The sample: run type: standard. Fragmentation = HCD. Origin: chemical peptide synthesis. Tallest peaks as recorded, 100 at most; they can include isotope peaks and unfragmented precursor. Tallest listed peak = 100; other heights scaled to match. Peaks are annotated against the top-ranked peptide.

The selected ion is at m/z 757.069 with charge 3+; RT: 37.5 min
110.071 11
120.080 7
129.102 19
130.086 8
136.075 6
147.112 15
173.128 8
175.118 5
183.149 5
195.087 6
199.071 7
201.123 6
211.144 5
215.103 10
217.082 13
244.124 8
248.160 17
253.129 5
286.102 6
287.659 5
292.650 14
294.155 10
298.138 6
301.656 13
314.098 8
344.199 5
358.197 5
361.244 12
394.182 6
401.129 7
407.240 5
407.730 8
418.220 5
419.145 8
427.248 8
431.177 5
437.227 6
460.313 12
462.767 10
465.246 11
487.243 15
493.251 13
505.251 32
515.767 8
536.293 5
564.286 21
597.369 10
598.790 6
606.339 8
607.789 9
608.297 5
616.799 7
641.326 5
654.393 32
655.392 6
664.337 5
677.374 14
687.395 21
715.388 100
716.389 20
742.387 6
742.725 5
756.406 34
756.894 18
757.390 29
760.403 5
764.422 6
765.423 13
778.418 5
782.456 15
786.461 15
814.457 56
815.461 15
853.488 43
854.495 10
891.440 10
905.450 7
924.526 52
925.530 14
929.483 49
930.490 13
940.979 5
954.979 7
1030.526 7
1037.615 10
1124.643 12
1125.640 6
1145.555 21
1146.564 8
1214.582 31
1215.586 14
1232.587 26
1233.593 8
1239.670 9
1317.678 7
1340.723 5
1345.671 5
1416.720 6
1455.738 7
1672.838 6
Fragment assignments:
147.112,y(1)+
248.160,y(2)+
361.244,y(3)+
460.313,y(4)+
597.369,y(5)+
654.393,y(6)+
782.456,y(7)+
853.488,y(8)+
427.248,y(8)++
924.526,y(9)+
462.767,y(9)++
1037.615,y(10)+
1124.643,y(11)+
1239.670,y(12)+
1340.723,y(13)+
1455.738,y(14)+
418.220,b(3)+
505.251,b(4)+
253.129,b(4)++
301.656,b(5)++
715.388,b(6)+
358.197,b(6)++
814.457,b(7)+
407.730,b(7)++
929.483,b(8)+
465.246,b(8)++
1030.526,b(9)+
515.767,b(9)++
1145.555,b(10)+
1232.587,b(11)+
616.799,b(11)++
1345.671,b(12)+
1416.720,b(13)+
1672.838,b(16)+
905.450,b(17)++
954.979,b(18)++
129.102,y(1)-H2O+
130.086,y(1)-NH3+
765.423,y(7)-NH3+
487.243,b(4)-H2O+
244.124,b(4)-H2O++
292.650,b(5)-H2O++
1214.582,b(11)-H2O+
607.789,b(11)-H2O++
664.337,b(12)-H2O++
687.395,a(6)+
786.461,a(7)+
1317.678,a(12)+
173.128,internal SL-CO
183.149,internal PI-CO
195.087,internal GH
199.071,internal DT-H2O
201.123,internal SL
211.144,internal PI
215.103,internal VD
217.082,internal DT
294.155,internal GHV
394.182,internal AQGH
407.240,internal GHVL
431.177,internal VDTD
110.071,H immonium
120.080,F immonium
655.392,y(6)+ 13C
716.389,b(6)+ 13C
815.461,b(7)+ 13C
854.495,y(8)+ 13C
925.530,y(9)+ 13C
930.490,b(8)+ 13C
1125.640,y(11)+ 13C
1146.564,b(10)+ 13C
1215.586,b(11)-H2O+ 13C
1233.593,b(11)+ 13C
Best candidate: RNFSPIVDTDSLAAQGHVLTK (99%)
PTMs: none
Monoisotopic mass: 2268.1862 Da
Intensity explained: 80%